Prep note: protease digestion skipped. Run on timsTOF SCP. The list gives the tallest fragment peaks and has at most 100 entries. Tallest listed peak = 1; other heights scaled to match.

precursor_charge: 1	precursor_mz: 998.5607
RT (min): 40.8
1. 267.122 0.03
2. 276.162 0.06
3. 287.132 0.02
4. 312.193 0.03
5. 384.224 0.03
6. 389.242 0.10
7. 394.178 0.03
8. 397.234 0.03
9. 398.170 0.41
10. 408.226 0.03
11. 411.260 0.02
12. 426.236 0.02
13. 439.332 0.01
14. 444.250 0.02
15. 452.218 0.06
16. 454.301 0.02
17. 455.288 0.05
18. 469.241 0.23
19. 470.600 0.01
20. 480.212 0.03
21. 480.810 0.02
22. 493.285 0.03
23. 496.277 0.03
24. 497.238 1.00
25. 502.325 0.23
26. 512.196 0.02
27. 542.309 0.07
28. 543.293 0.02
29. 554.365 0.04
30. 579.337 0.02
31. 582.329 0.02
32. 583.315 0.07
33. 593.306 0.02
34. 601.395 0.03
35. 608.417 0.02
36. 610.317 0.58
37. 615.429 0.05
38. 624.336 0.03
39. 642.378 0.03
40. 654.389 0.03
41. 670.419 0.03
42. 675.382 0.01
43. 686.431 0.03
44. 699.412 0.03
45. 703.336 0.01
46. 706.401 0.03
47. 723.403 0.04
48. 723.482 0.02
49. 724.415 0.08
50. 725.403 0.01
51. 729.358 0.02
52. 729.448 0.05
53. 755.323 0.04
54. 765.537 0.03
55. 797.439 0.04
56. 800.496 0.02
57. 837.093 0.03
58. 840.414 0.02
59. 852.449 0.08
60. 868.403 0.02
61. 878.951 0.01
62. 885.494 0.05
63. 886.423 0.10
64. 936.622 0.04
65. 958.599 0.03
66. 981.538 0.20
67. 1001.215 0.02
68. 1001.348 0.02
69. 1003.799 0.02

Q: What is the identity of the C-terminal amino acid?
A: K (lysine).

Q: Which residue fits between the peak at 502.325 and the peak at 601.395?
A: The peaks are 99.070 apart, matching valine (V) with residue mass 99.068.

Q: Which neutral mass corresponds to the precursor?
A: It comes to 997.553 Da, via (m/z − 1.00728) × 1.

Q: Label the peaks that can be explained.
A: 276.16 -> y(2); 389.24 -> y(3); 502.33 -> y(4); 601.40 -> y(5); 729.45 -> y(6); 800.50 -> y(7); 398.17 -> b(4); 497.24 -> b(5); 610.32 -> b(6); 723.40 -> b(7); 852.45 -> b(8); 480.21 -> b(5)-NH3; 469.24 -> a(5); 582.33 -> a(6); 981.54 -> p-NH3; 287.13 -> SAQ internal; 454.30 -> QVLL internal; 455.29 -> VLLE internal

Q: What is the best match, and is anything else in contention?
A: [Gln->pyro-Glu]-QSAQVLLEK - very high